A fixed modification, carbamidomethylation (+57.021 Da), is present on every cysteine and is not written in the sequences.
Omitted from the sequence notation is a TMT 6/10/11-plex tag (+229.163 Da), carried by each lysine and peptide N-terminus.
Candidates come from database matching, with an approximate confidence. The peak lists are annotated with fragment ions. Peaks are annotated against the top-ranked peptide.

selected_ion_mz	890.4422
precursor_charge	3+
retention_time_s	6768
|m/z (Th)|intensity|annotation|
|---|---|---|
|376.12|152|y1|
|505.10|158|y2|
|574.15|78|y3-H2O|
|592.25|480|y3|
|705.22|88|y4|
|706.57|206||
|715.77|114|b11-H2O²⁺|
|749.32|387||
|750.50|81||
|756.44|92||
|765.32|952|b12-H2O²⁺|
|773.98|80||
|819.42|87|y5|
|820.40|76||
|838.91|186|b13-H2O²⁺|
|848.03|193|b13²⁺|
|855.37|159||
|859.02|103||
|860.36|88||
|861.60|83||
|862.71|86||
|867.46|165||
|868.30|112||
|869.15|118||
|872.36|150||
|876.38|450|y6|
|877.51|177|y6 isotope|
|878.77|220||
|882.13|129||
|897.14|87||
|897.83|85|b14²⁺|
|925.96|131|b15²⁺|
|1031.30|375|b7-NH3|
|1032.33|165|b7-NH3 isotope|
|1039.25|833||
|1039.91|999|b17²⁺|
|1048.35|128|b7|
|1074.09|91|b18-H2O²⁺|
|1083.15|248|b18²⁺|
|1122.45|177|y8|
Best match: ENDENCGPTTTVFVGNISEK
Confidence in the match: strong
Modified residues: only the fixed ones
Formula: C107[13C]8H183N27[15N]2O41S
Intensity explained: 63%
Backbone bonds with an ion: 9 of 19
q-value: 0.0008
Neutral mass: 2668.305 Da
Order not fixed by the main ion series: E1-G7, P8-V12

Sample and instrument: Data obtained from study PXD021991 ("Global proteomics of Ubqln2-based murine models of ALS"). The study's record names Homo sapiens and Mus musculus. Experimental condition: material: hippocampus; tmt channels: Ubqln2 knockout and wild type littermates mixed; method: TMT10-plex SPS-MS3, Orbitrap Fusion; fraction: 10. Proteins were proteolysed with trypsin. Fragmented using CID. The fragment scans are low resolution (about ±0.5 m/z).